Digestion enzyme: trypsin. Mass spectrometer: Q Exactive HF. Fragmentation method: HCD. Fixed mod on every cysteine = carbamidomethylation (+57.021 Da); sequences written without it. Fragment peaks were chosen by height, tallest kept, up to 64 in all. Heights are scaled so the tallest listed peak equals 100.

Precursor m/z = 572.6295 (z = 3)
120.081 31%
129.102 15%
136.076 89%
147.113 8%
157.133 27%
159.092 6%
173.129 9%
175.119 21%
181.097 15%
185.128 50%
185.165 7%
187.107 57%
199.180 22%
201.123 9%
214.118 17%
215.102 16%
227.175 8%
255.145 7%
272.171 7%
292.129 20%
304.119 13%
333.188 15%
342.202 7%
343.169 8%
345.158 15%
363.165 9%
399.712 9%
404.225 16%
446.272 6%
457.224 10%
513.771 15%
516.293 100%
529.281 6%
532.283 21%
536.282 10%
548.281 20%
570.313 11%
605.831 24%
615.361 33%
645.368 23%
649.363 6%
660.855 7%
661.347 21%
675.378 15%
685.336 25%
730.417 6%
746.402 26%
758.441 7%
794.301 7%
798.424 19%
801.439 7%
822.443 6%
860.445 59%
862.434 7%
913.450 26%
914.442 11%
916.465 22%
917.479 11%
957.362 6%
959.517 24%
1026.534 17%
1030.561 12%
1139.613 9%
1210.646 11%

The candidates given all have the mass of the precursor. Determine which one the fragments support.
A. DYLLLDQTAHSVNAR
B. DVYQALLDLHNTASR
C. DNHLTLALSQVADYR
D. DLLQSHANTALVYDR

B

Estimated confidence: 0.99
Labelled peaks: 136.076 immonium Y; 175.119 y_1; 187.107 a_2; 215.102 b_2; 333.188 y_3; 342.202 int LLD; 343.169 y_6++; 363.165 int YQA; 399.712 y_7++; 457.224 y_8++; 513.771 y_9++; 548.281 y_5; 570.313 y_10++; 605.831 y_11++; 660.855 y_12-H2O++; 661.347 y_12-NH3++; 685.336 y_6; 798.424 y_7; 913.450 y_8; 1026.534 y_9; 1139.613 y_10; 1210.646 y_11